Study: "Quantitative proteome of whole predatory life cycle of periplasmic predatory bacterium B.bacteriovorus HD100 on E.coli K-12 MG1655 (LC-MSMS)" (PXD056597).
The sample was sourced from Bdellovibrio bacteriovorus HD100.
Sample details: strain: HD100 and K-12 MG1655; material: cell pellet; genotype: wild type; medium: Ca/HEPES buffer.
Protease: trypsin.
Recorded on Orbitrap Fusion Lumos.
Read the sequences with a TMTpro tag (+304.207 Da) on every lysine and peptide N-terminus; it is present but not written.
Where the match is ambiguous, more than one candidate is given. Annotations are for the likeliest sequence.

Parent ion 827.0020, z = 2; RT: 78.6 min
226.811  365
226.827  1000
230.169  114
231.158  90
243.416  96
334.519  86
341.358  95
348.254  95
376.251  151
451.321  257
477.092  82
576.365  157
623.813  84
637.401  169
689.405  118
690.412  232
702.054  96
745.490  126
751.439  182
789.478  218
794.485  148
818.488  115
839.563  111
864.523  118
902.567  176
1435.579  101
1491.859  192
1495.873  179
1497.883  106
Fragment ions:
451.321	y1
637.401	y2
751.439	y3
864.523	y4
376.251	b1
576.365	b3
690.412	b4
789.478	b5
902.567	b6
348.254	a1
818.488	p-NH3^2
ID: ATVNVLNWK (99%)
Modified residues: only the fixed ones | Formula: C64[13C]14H127N15[15N]4O19 | Calculated mass: 1651.9907 Da | Bonds covered: 7 of 8 | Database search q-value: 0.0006 | From protein: Large ribosomal subunit protein uL4 (rplD, P61061) | Residues: 2-10